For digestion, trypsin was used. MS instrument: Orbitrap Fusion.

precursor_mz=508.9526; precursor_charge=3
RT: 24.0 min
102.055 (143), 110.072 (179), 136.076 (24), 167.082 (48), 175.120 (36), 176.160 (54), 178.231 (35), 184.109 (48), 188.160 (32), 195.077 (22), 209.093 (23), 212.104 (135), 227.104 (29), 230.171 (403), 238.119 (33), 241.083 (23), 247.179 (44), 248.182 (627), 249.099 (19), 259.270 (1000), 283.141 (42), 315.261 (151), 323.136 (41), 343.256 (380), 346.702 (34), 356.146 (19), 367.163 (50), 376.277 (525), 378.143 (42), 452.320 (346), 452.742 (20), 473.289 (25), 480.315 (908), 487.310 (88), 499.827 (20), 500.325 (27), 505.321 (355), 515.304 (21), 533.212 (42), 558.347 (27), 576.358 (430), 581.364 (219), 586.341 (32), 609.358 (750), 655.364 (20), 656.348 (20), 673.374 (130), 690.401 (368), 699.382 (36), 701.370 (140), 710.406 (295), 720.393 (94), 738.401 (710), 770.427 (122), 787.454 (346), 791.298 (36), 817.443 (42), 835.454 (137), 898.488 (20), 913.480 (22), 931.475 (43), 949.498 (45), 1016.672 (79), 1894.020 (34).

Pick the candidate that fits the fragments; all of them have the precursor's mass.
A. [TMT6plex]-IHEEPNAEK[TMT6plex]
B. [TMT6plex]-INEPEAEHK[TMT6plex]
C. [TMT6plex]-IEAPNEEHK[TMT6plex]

A - [TMT6plex]-IHEEPNAEK[TMT6plex]. Ion types: b and y; matched: 11 for A, 3 for B and 2 for C.

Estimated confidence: 99%
Fragment assignments:
376.277 y1
505.321 y2
576.358 y3
690.401 y4
787.454 y5
343.256 b1
480.315 b2
609.358 b3
738.401 b4
835.454 b5
949.498 b6
487.310 y2-H2O
558.347 y3-H2O
673.374 y4-NH3
770.427 y5-NH3
898.488 y6-H2O
720.393 b4-H2O
817.443 b5-H2O
315.261 a1
452.320 a2
581.364 a3
710.406 a4
184.109 int. PN-CO
209.093 int. EP-H2O
212.104 int. PN
227.104 int. EP
283.141 int. PNA
356.146 int. EEP
102.055 immonium E
110.072 immonium H
230.171 cleaved tag